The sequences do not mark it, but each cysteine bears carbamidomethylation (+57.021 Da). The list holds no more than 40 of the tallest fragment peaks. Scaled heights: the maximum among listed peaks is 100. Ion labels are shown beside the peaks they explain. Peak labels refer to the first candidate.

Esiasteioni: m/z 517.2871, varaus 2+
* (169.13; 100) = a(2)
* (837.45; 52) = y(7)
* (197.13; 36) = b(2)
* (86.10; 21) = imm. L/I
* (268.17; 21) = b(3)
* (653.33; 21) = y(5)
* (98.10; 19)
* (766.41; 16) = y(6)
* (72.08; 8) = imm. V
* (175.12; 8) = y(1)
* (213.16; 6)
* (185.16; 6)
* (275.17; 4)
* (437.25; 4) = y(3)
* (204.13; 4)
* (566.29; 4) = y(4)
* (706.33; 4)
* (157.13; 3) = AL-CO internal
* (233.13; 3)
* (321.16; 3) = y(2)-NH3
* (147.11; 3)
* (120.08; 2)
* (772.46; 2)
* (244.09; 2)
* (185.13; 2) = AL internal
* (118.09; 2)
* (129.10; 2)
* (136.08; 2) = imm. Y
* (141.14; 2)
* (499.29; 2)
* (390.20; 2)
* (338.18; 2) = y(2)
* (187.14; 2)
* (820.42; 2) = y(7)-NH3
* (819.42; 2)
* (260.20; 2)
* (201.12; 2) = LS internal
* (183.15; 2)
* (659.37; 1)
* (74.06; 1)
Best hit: (+26.02)-AVALSEVYR
Probability: 0.75

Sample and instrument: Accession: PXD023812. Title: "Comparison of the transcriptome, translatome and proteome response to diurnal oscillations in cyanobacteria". In terms of species, the sample is from Synechocystis sp. PCC 6803 substr. GT-I. Experimental condition: strain: PCC 6803 substrain GT-I; material: cells; medium: BG-11; setting: turbidostat photobioreactor, artificial day-night light regime, 7% CO2. The digestion used trypsin. These are HCD spectra acquired on Q Exactive HF.